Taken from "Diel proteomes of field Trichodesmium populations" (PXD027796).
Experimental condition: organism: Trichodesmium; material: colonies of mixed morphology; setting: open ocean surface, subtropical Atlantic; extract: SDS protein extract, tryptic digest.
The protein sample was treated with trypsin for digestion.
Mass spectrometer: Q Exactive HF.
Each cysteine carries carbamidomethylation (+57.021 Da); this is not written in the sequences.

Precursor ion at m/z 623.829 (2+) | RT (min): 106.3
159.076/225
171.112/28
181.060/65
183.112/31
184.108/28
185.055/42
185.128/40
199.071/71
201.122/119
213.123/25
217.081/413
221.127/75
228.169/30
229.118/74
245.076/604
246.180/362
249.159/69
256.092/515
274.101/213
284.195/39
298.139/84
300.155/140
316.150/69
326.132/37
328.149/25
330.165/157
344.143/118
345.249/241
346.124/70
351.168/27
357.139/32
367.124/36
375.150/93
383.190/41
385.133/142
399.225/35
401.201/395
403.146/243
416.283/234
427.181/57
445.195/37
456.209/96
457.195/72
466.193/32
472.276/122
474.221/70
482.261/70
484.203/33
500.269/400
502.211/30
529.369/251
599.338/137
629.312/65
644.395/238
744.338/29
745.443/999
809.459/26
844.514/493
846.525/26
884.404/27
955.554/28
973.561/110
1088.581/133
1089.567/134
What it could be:
- GTDEVTDLAVVK - almost certain, 99%
Theoretical neutral mass: 1245.6452 Da | Cleavages seen: 9 of 11 | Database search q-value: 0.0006 | Observed mass: 1245.643 Da
Fragment matches:
159.076/225 b2
171.112/28 int AV
181.060/65 ?
183.112/31 int VT-18
184.108/28 ?
185.055/42 ?
185.128/40 int LA
199.071/71 int TD-18
201.122/119 int VT
213.123/25 ?
217.081/413 int TD
221.127/75 ?
228.169/30 y2-18
229.118/74 int EV
245.076/604 int DE
246.180/362 y2
249.159/69 ?
256.092/515 b3-18
274.101/213 b3
284.195/39 int LAV
298.139/84 int VTD-18
300.155/140 int DLA
316.150/69 int VTD
326.132/37 int DEV-18
328.149/25 ?
330.165/157 int EVT
344.143/118 int DEV
345.249/241 y3
346.124/70 int TDE
351.168/27 ?
357.139/32 ?
367.124/36 ?
375.150/93 a4
383.190/41 ?
385.133/142 b4-18
399.225/35 int DLAV
401.201/395 int TDLA
403.146/243 b4
416.283/234 y4
427.181/57 ?
445.195/37 int TDEV
456.209/96 ?
457.195/72 ?
466.193/32 ?
472.276/122 ?
474.221/70 a5
482.261/70 ?
484.203/33 b5-18
500.269/400 ?
502.211/30 b5
529.369/251 y5
599.338/137 ?
629.312/65 ?
644.395/238 y6
744.338/29 ?
745.443/999 y7
809.459/26 ?
844.514/493 y8
846.525/26 ?
884.404/27 b9-18
955.554/28 ?
973.561/110 y9
1088.581/133 y10
1089.567/134 ?